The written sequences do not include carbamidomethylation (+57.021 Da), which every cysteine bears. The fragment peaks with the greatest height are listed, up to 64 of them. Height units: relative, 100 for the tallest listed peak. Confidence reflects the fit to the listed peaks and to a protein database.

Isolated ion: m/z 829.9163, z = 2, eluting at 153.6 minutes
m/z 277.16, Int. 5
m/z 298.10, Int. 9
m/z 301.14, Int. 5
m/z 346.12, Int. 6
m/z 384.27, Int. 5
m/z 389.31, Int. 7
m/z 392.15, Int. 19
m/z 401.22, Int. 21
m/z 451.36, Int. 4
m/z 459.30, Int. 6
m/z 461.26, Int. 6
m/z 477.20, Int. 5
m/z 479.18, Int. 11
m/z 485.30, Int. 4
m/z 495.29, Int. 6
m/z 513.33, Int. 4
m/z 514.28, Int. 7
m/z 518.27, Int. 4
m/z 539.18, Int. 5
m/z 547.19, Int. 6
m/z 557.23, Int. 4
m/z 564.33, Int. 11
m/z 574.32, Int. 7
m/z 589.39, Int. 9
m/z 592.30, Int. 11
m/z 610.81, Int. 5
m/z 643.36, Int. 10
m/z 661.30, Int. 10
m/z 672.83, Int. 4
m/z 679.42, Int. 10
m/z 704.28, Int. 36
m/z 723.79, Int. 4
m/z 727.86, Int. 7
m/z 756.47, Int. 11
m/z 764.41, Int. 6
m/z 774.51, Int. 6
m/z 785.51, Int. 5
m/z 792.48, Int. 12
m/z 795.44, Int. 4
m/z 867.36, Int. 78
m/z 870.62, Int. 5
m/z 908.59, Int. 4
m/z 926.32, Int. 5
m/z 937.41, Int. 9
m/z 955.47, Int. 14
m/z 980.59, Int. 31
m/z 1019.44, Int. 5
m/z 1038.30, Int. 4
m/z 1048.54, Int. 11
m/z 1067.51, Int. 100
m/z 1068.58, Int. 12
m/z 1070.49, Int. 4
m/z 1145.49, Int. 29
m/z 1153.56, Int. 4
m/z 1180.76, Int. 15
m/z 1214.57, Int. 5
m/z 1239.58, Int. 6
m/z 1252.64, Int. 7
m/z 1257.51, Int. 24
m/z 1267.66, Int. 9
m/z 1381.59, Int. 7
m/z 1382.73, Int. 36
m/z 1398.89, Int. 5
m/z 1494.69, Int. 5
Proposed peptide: YLDSLSLYDAEELK - 0.99
PTMs: none
Formula: C75H115N15O27
Precursor mass error: +5.6 ppm
Share of listed intensity explained: 67%
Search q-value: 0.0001
Residues whose order the peaks leave open: Y1-L2, E12-K14
Ions assigned:
- 277.16: b2
- 389.31: y3
- 392.15: b3
- 451.36: a4
- 461.26: b4-H2O
- 479.18: b4
- 518.27: y4
- 564.33: a5
- 574.32: b5-H2O
- 589.39: y5
- 592.30: b5
- 661.30: b6-H2O
- 679.42: b6
- 704.28: y6
- 764.41: a7
- 774.51: b7-H2O
- 792.48: b7
- 867.36: y7
- 937.41: b8-H2O
- 955.47: b8
- 980.59: y8
- 1067.51: y9
- 1068.58: y9 iso1
- 1070.49: b9
- 1180.76: y10
- 1252.64: b11-H2O
- 1267.66: y11
- 1381.59: b12-H2O
- 1382.73: y12
- 1494.69: b13-H2O

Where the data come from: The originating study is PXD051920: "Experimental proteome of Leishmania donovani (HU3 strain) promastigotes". The sample was sourced from Leishmania donovani. Experimental condition: strain: HU3; material: promastigote cells; time: mid-logarithmic growth phase; medium: RPMI with 10% fetal bovine serum and hemin. Digested with trypsin. Analysis was carried out on LTQ Orbitrap Velos. The fragment scans are low resolution (about ±0.5 m/z).